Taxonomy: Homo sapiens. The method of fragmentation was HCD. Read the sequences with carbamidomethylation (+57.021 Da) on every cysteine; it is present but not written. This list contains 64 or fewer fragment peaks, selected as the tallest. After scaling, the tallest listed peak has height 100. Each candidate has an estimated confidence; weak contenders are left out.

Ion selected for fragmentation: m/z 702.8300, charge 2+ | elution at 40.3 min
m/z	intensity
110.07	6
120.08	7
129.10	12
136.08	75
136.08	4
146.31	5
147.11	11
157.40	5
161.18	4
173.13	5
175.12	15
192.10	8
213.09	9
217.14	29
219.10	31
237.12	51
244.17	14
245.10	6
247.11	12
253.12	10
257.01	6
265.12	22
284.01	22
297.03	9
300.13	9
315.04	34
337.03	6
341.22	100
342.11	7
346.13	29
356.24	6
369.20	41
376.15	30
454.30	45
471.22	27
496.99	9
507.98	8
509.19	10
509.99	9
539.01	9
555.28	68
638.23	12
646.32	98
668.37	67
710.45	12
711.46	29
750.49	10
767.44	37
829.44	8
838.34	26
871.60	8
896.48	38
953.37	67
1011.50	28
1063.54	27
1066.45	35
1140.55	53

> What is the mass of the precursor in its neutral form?
(m/z − 1.00728) × 2 = 1403.645 Da.

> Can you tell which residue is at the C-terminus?
Arginine (R)

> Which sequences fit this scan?
1) YTEDEVLWGHR [0.99]

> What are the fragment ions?
y1 = 175.12; y3 = 369.20; y4 = 555.28; y5 = 668.37; y6 = 767.44; y7 = 896.48; y8 = 1011.50; y9 = 1140.55; b2 = 265.12; b4 = 509.19; b5 = 638.23; b2-H2O = 247.11; b3-H2O = 376.15; a2 = 237.12; int. TED = 346.13; imm H = 110.07; imm Y = 136.08

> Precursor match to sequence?
With a calculated m/z of 702.8308, the error comes to -1.1 ppm.

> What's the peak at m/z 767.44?
m/z 767.44 represents y6, namely the last 6 residues (VLWGHR), charge 1+.

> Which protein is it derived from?
G protein-activated inward rectifier potassium channel 1 (KCNJ3, P48549), residues 316 to 326.

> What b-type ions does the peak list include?
b2, b4 and b5.